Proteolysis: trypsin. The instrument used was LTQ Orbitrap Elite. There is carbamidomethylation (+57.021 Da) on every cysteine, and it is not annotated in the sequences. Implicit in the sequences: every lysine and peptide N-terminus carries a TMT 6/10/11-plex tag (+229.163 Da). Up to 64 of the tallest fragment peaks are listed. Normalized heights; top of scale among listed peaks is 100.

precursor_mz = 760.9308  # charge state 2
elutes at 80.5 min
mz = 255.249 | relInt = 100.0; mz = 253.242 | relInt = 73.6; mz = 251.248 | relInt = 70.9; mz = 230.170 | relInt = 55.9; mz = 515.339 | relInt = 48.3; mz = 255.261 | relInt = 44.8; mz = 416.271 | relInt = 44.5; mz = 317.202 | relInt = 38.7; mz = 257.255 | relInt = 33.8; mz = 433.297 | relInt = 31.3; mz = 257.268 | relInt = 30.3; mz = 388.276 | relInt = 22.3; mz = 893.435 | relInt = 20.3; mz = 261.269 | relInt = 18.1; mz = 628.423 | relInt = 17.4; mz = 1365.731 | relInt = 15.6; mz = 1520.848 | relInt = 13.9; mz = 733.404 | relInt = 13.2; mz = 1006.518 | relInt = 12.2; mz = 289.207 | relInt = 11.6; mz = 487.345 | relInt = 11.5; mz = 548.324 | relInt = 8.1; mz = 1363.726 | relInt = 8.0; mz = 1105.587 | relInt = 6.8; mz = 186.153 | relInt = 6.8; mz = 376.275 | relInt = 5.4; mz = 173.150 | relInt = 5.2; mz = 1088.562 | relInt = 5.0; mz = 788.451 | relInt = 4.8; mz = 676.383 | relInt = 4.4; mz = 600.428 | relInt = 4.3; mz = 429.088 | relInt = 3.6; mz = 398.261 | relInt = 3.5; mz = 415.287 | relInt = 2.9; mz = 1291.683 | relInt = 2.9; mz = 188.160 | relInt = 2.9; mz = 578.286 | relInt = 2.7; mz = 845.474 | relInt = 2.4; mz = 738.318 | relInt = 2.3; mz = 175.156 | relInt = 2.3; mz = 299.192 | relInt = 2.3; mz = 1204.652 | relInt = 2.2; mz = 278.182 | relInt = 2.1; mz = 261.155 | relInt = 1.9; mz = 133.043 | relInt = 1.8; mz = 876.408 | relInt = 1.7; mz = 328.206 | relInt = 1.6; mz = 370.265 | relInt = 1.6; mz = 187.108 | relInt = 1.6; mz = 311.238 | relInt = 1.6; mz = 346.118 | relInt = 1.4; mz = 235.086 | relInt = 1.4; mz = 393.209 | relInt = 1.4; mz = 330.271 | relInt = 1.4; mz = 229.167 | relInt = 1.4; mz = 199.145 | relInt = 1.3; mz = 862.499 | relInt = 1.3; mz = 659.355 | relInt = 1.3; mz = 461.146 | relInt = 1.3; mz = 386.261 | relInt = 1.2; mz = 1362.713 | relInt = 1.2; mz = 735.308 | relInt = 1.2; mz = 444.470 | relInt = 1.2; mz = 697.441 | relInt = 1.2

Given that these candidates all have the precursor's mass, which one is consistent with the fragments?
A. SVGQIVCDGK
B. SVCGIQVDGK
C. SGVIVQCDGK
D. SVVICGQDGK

Option D. b and y ions matched to peaks: 8 for A, 8 for B, 6 for C and 16 for D.

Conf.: very high, 99%
Peak labels: {"y1": 376.275, "y2": 433.297, "y3": 548.324, "y4": 676.383, "y5": 733.404, "y6": 893.435, "y7": 1006.518, "y8": 1105.587, "y9": 1204.652, "b1": 317.202, "b2": 416.271, "b3": 515.339, "b4": 628.423, "b5": 788.451, "b6": 845.474, "b8": 1088.562, "y2-H2O": 415.287, "y4-NH3": 659.355, "y6-NH3": 876.408, "b2-H2O": 398.261, "a1": 289.207, "a2": 388.276, "a3": 487.345, "a4": 600.428, "precursor": 1520.848, "internal-CGQ": 346.118, "internal-CGQD": 461.146, "C(cam) immonium": 133.043, "intact tag": 230.170}